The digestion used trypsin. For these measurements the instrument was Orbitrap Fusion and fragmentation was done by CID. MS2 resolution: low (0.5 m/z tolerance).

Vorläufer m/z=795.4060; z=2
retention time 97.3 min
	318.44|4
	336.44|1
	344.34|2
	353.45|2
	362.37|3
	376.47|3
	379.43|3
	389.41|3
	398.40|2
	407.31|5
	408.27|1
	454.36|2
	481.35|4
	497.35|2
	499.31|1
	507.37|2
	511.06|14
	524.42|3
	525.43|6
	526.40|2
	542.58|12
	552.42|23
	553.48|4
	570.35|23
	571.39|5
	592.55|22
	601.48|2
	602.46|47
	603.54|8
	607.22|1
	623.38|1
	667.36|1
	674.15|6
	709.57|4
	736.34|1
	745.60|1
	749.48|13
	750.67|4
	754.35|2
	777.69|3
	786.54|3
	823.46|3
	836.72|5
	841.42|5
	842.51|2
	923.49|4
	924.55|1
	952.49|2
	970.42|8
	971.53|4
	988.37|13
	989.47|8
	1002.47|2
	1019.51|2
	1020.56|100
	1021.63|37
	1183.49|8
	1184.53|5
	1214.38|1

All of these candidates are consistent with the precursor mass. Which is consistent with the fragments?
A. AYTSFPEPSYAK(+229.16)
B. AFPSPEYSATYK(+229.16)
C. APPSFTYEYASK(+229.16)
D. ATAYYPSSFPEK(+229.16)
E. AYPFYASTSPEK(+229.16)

D

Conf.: firm, 99%
Ions assigned:
| m/z | ion |
|---|---|
| 376.47 | y1 |
| 379.43 | a4 |
| 389.41 | b4-H2O |
| 407.31 | b4 |
| 408.27 | b4 M+1 |
| 511.06 | y7++ |
| 552.42 | b5-H2O |
| 553.48 | b5-H2O M+1 |
| 570.35 | b5 |
| 571.39 | b5 M+1 |
| 592.55 | y8++ |
| 602.46 | y3 |
| 603.54 | y3 M+1 |
| 667.36 | b6 |
| 674.15 | y9++ |
| 709.57 | y10++ |
| 749.48 | y4 |
| 750.67 | y4 M+1 |
| 754.35 | b7 |
| 786.54 | p-H2O++ |
| 823.46 | b8-H2O |
| 836.72 | y5 |
| 841.42 | b8 |
| 842.51 | b8 M+1 |
| 923.49 | y6 |
| 924.55 | y6 M+1 |
| 970.42 | b9-H2O |
| 971.53 | b9-H2O M+1 |
| 988.37 | b9 |
| 989.47 | b9 M+1 |
| 1020.56 | y7 |
| 1021.63 | y7 M+1 |
| 1183.49 | y8 |
| 1184.53 | y8 M+1 |